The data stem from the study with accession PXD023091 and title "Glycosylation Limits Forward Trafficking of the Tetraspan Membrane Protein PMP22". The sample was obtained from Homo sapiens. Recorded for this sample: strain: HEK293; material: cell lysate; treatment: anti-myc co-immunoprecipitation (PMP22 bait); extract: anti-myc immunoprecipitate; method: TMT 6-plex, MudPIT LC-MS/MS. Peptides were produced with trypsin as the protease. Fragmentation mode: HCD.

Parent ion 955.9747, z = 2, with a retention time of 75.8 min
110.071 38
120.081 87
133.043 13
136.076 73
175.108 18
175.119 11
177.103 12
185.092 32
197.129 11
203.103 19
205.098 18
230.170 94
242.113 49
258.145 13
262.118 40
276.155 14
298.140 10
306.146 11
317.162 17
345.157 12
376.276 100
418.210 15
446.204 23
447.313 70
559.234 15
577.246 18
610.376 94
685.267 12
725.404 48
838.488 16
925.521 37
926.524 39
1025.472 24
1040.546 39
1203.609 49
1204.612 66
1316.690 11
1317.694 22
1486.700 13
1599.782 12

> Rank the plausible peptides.
TTGFGMIYDSLDYAK(tmt) 99%

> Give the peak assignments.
[(120.081, "imm(F)"), (136.076, "imm(Y)"), (175.108, "a(2)"), (177.103, "internal GF-CO"), (185.092, "b(2)-H2O"), (203.103, "b(2)"), (205.098, "internal GF"), (230.170, "cleaved tag"), (242.113, "b(3)-H2O"), (262.118, "internal GFG"), (306.146, "internal TGF"), (376.276, "y(1)"), (446.204, "b(5)-H2O"), (447.313, "y(2)"), (577.246, "b(6)-H2O"), (610.376, "y(3)"), (725.404, "y(4)"), (838.488, "y(5)"), (925.521, "y(6)"), (926.524, "y(6) iso1"), (1040.546, "y(7)"), (1203.609, "y(8)"), (1204.612, "y(8) iso1"), (1316.690, "y(9)")]

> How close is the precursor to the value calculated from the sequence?
m/z (calc) = 955.9740; error = +0.7 ppm.

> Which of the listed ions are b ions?
b2.

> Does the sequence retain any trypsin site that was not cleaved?
Zero.